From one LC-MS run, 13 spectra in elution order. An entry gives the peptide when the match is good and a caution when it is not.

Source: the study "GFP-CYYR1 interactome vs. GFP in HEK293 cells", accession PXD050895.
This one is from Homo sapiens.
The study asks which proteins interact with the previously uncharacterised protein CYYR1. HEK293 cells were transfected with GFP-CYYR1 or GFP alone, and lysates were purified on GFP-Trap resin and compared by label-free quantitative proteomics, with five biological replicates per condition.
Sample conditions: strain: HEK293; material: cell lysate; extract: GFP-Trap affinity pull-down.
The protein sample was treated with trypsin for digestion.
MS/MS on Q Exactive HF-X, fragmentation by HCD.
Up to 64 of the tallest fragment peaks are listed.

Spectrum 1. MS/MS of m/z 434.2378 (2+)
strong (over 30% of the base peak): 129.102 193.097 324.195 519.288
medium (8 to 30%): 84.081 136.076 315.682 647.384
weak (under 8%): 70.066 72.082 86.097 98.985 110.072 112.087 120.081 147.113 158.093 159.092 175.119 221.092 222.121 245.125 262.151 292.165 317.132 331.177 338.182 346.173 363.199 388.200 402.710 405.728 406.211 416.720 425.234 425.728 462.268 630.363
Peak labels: 72.082 is imm. V; 84.081 is imm. K-NH3; 112.087 is imm. R-NH3; 136.076 is imm. Y; 158.093 is y(1)-NH3; 175.119 is y(1); 193.097 is a(2); 221.092 is b(2); 245.125 is y(2)-NH3; 262.151 is y(2); 292.165 is int. YK; 315.682 is y(6)-NH3++; 324.195 is y(6)++; 331.177 is b(3)-H2O; 346.173 is y(3)-NH3; 363.199 is y(3); 388.200 is b(4)-H2O; 405.728 is y(7)++; 406.211 is b(4); 425.234 is prec-H2O++; 425.728 is prec-NH3++; 462.268 is y(4); 519.288 is y(5); 630.363 is y(6)-NH3; 647.384 is y(6)
Assignment: GYKGVTSR
Estimated probability: 0.99
Also possible: -
Precursor error: +0.0 ppm
Bond coverage: 7 of 7
Organism: Homo sapiens

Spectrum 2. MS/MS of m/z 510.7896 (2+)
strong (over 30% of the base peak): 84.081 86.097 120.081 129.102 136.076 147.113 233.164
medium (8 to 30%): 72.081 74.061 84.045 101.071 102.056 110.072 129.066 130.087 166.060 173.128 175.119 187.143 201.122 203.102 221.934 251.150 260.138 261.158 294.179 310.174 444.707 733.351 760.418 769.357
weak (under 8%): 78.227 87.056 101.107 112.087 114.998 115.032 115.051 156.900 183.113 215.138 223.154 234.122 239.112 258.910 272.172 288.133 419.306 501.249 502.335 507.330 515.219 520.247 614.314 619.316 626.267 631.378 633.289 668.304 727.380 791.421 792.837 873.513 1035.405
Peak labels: 84.045 is imm. E-H2O; 84.081 is imm. K-NH3; 86.097 is imm. L/I; 87.056 is imm. N; 101.107 is imm. K; 102.056 is imm. E; 120.081 is imm. F; 129.102 is y(1)-H2O; 130.087 is y(1)-NH3; 147.113 is y(1); 233.164 is a(2); 261.158 is b(2); 502.335 is y(4); 631.378 is y(5); 633.289 is b(5); 760.418 is y(6); 873.513 is y(7)
Assignment: FLEENKIK
Estimated probability: 0.99
Also possible: -
Precursor error: -0.5 ppm
Bond coverage: 6 of 7
Organism: Homo sapiens

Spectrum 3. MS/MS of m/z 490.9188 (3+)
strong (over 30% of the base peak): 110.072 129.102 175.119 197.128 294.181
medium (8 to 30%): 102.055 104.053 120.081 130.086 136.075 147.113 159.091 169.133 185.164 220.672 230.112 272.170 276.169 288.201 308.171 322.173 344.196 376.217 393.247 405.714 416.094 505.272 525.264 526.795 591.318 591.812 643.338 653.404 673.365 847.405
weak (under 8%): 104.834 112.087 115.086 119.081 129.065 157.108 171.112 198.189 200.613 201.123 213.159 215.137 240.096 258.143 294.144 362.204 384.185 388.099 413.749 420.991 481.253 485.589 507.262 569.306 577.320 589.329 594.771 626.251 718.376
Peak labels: 102.055 is imm. E; 129.102 is y(1)-H2O; 130.086 is y(1)-NH3; 147.113 is y(1); 230.112 is b(2); 258.143 is y(2)-NH3; 376.217 is y(3); 507.262 is b(5)-H2O; 525.264 is b(5); 589.329 is y(5); 718.376 is y(6); 847.405 is y(7)
Assignment: TQTPPVEENVTQK
Estimated probability: 0.90
Also possible: -
Precursor error: -1.1 ppm
Bond coverage: 7 of 12
Organism: Homo sapiens

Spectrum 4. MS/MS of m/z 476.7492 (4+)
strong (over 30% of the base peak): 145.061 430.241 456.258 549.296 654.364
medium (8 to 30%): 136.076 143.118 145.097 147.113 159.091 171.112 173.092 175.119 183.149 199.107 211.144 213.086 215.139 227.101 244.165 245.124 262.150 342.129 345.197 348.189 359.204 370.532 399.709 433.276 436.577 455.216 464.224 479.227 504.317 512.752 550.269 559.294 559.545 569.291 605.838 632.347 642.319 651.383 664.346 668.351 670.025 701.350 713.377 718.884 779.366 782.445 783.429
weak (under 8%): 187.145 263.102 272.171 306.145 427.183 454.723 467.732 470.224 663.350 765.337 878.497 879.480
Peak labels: 145.097 is y(4)+++; 147.113 is y(1); 433.276 is y(4); 504.317 is y(5); 651.383 is y(6); 701.350 is y(13)-H2O++; 879.480 is y(8)
Assignment: LQKDNDPDVDLFAGTKK
Estimated probability: 0.90
Also possible: -
Precursor error: -0.5 ppm
Bond coverage: 5 of 16
Likely interfering peptide: DKFTDSAIAMNSK (3+, m/z 476.57): 348.189 is y(3); 479.227 is y(4); 663.350 is y(6); 765.337 is b(7)

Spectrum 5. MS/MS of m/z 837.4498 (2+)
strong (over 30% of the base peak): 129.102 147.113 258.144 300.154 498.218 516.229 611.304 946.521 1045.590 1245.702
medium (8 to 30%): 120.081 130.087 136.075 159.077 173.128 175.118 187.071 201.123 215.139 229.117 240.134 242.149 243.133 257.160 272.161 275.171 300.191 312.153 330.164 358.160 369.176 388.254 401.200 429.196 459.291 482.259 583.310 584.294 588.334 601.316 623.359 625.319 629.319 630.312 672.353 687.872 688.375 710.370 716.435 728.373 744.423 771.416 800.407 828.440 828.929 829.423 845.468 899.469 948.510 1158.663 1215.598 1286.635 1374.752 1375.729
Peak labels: 129.102 is y(1)-H2O; 130.087 is y(1)-NH3; 147.113 is y(1); 159.077 is a(2); 173.128 is int. SL-CO; 187.071 is b(2); 201.123 is int. SL; 215.139 is int. IE-CO; 229.117 is int. DI; 242.149 is int. LQ; 243.133 is int. IE; 257.160 is y(2)-H2O; 258.144 is y(2)-NH3; 272.161 is a(3); 275.171 is y(2); 300.154 is b(3); 300.191 is int. SLV; 312.153 is int. IES-H2O; 330.164 is int. IES; 358.160 is int. DIE; 388.254 is y(3); 401.200 is a(4); 429.196 is b(4); 459.291 is y(4); 498.218 is b(5)-H2O; 516.229 is b(5); 588.334 is y(5); 601.316 is a(6); 611.304 is b(6)-H2O; 623.359 is y(11)++; 629.319 is b(6); 687.872 is y(12)++; 688.375 is y(12)++ isotope; 710.370 is b(7)-H2O; 716.435 is y(6); 728.373 is b(7); 744.423 is y(13)++; 828.440 is prec-H2O++; 828.929 is prec-NH3++; 829.423 is b(8); 845.468 is y(7); 946.521 is y(8); 1045.590 is y(9); 1158.663 is y(10); 1215.598 is b(11); 1245.702 is y(11); 1286.635 is b(12); 1374.752 is y(12)
Assignment: ADIESLVTEKEALQK
Estimated probability: 0.99
Also possible: -
Precursor error: -2.0 ppm
Bond coverage: 13 of 14
Organism: Homo sapiens

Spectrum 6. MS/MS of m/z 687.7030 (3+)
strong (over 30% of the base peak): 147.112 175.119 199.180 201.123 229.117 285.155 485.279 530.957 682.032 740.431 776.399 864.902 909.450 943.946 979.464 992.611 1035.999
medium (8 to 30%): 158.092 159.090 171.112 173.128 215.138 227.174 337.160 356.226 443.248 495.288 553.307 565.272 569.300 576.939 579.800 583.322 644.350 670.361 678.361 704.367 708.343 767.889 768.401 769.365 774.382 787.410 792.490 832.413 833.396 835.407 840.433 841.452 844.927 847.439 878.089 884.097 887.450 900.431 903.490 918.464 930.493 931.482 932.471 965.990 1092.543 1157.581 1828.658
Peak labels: 158.092 is y(1)-NH3; 175.119 is y(1); 199.180 is a(2); 227.174 is b(2); 569.300 is y(13)+++; 579.800 is b(9)++; 644.350 is y(10)++; 682.032 is prec-NH3+++; 740.431 is y(6); 787.410 is y(12)-NH3++; 844.927 is y(13)-NH3++; 887.450 is b(14)++; 903.490 is y(7); 909.450 is y(14)-NH3++; 965.990 is y(15)-NH3++
Assignment: LLEDFRNNRYPNLQLR
Estimated probability: 0.90
Also possible: -
Precursor error: -2.1 ppm
Bond coverage: 7 of 15
Organism: Homo sapiens

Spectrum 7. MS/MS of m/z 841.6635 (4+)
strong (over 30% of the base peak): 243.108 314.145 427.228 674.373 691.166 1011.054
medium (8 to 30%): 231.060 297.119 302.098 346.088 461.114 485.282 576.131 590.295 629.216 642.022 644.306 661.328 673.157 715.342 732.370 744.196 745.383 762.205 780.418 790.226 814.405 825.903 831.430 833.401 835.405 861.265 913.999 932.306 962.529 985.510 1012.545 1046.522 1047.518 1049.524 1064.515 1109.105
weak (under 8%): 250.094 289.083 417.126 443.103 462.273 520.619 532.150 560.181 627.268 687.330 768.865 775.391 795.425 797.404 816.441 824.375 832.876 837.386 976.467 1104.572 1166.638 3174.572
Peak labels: 243.108 is int. QGG; 289.083 is b(2); 302.098 is int. DGE; 462.273 is int. PPPVA; 520.619 is y(17)+++; 629.216 is b(6)-H2O; 642.022 is y(21)+++; 674.373 is y(22)+++; 780.418 is y(17)++; 913.999 is y(20)++; 962.529 is y(21)++; 1011.054 is y(22)++; 1109.105 is y(24)++
Assignment: (+42.01)-MDGETAEEQGGPVPPPVAPGGPGLGGAPGGRREPK
Estimated probability: 0.60
Also possible: anything else (0.40)

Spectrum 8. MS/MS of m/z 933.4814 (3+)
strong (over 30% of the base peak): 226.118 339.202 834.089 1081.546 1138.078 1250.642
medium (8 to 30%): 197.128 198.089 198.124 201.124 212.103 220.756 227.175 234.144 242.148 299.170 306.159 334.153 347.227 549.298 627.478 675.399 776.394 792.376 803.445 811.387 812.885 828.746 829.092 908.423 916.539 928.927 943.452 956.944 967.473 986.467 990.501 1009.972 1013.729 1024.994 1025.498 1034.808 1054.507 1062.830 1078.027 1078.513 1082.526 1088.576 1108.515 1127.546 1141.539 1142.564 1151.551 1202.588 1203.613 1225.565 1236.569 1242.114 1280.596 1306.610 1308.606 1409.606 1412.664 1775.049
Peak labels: 234.144 is y(2); 299.170 is b(3); 339.202 is int. QIP; 347.227 is y(3); 675.399 is y(6); 834.089 is y(21)+++; 916.539 is y(8); 943.452 is y(16)++; 1024.994 is y(17)++; 1025.498 is y(17)++ isotope; 1081.546 is y(18)++; 1088.576 is y(10); 1138.078 is y(19)++; 1203.613 is y(11); 1242.114 is y(21)-NH3++; 1250.642 is y(21)++
Assignment: GQIPQILYYRSEFDGDLQSQLLSK
Estimated probability: 0.90
Also possible: -
Precursor error: -2.2 ppm
Bond coverage: 11 of 23
Organism: Homo sapiens

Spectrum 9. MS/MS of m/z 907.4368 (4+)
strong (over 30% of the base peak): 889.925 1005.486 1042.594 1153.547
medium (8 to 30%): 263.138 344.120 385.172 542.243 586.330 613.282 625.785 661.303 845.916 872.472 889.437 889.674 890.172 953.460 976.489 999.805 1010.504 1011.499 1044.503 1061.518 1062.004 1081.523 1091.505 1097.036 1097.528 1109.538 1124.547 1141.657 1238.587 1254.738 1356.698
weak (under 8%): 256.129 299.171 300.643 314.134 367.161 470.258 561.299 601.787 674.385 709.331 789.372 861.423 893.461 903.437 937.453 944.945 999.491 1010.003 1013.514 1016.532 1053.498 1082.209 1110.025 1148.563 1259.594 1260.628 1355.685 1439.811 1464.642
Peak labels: 256.129 is b(3); 314.134 is int. PSE; 367.161 is b(4)-H2O; 385.172 is b(4); 542.243 is int. PSEID; 601.787 is y(10)++; 613.282 is b(6); 661.303 is b(12)++; 709.331 is b(13)-NH3++; 789.372 is y(13)++; 845.916 is y(14)++; 861.423 is b(16)++; 889.437 is y(15)++; 889.674 is y(31)++++; 889.925 is y(31)++++ isotope; 890.172 is y(31)++++ 2nd isotope; 944.945 is y(16)-NH3++; 953.460 is y(16)++; 1005.486 is y(26)+++; 1010.003 is y(17)++; 1010.504 is y(17)++ isotope; 1061.518 is y(18)++; 1081.523 is y(28)+++; 1091.505 is b(10)-H2O; 1097.036 is y(19)++; 1097.528 is y(19)++ isotope; 1109.538 is b(10); 1124.547 is y(29)+++; 1153.547 is y(20)++; 1259.594 is y(22)++; 1464.642 is y(12)
Assignment: APSEIDPRENPDLACLQSIIFDEERSPEEQAK
Estimated probability: 0.90
Also possible: -
Precursor error: -0.7 ppm
Bond coverage: 15 of 31
Organism: Homo sapiens

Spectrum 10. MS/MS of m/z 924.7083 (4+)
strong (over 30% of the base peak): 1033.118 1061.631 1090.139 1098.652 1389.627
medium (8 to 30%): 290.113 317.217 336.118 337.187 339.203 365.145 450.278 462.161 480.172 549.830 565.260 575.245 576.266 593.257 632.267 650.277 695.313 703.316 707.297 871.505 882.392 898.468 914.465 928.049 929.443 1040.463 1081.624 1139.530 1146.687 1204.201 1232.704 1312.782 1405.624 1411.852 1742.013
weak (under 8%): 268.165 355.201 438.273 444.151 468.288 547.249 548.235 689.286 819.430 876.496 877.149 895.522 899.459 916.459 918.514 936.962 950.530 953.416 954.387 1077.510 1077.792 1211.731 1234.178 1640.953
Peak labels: 882.392 is y(8); 954.387 is b(8); 1040.463 is y(10); 1139.530 is y(11)
Assignment: SAFQEEDFPALVSSVPKPGTAPTSLVSAWNSSSSSK
Estimated probability: 0.60
Also possible: anything else (0.40)

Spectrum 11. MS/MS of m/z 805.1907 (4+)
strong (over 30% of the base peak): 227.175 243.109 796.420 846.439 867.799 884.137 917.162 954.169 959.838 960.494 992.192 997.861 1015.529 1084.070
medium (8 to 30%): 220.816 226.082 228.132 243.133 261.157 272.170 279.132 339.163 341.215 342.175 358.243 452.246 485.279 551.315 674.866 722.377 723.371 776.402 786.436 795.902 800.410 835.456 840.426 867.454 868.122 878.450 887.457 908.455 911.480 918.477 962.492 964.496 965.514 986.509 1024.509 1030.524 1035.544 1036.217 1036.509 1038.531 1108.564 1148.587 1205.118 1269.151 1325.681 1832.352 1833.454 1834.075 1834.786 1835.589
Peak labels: 227.175 is b(2); 243.133 is y(4)-H2O++; 341.215 is b(3); 342.175 is int. NQV; 452.246 is b(4)-NH3; 485.279 is y(4)-H2O; 551.315 is b(5)-NH3; 786.436 is y(14)++; 835.456 is y(15)-NH3++; 846.439 is y(22)+++; 884.137 is y(23)+++; 908.455 is y(16)++; 917.162 is y(24)+++; 959.838 is y(25)+++; 997.861 is y(26)+++; 1015.529 is y(18)++; 1035.544 is y(27)+++; 1084.070 is y(19)++; 1269.151 is y(22)++; 1325.681 is y(23)++
Assignment: LINQVLELQHTLEDLSARVDAVKEENLK
Estimated probability: 0.90
Also possible: -
Precursor error: -0.5 ppm
Bond coverage: 10 of 27
Organism: Homo sapiens

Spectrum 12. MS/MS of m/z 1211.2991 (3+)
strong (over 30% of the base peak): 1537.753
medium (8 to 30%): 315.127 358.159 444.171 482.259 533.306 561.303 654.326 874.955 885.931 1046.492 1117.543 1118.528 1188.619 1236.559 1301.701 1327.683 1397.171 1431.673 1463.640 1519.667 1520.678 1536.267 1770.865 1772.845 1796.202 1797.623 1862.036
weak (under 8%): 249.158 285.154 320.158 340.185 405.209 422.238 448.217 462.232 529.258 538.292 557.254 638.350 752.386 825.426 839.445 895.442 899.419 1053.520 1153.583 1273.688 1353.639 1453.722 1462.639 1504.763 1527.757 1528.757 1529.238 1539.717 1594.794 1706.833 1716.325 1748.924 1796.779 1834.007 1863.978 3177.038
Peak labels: 249.158 is a(2); 285.154 is int. QGV; 340.185 is int. PLE; 405.209 is b(3); 422.238 is int. PPGVA; 462.232 is b(4); 482.259 is y(4); 533.306 is a(5); 561.303 is b(5); 638.350 is y(6); 752.386 is y(7); 839.445 is b(16)++; 874.955 is b(17)++; 885.931 is y(16)++; 899.419 is y(8); 1046.492 is y(9); 1117.543 is y(10); 1327.683 is b(12); 1431.673 is y(13); 1504.763 is b(14)-NH3; 1527.757 is y(29)-NH3++; 1536.267 is y(29)++; 1748.924 is b(17); 1770.865 is y(16); 1834.007 is a(18); 1862.036 is b(18)
Assignment: YLQGVPEGVRDLPPGVALPLESNLAFM(+15.99)NGVSFTK
Estimated probability: 0.90
Also possible: -
Precursor error: -0.0 ppm
Bond coverage: 14 of 33
Organism: Homo sapiens

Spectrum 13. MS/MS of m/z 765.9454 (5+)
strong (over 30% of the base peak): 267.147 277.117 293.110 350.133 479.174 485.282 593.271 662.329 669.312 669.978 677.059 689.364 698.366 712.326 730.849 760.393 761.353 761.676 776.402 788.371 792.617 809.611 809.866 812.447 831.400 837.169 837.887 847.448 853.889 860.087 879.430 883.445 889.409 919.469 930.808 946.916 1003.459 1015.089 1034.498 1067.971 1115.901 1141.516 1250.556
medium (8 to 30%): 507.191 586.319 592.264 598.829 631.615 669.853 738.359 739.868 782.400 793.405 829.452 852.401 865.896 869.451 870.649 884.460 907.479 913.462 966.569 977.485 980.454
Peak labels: 350.133 is b(3); 479.174 is b(4); 592.264 is b(5); 593.271 is y(15)+++; 631.615 is y(16)+++; 662.329 is y(11)++; 669.312 is y(17)+++; 712.326 is y(18)+++; 730.849 is y(12)++; 761.353 is y(19)+++; 788.371 is y(13)++; 853.889 is y(14)++; 889.409 is y(15)++; 946.916 is y(16)++; 1003.459 is y(17)++; 1067.971 is y(18)++; 1141.516 is y(19)++; 1250.556 is b(11)
Assignment: ADYEIASKEQDFFFELDAMDHLQSFIADCDRR
Estimated probability: 0.90
Also possible: -
Precursor error: -4.7 ppm
Bond coverage: 13 of 31
Organism: Homo sapiens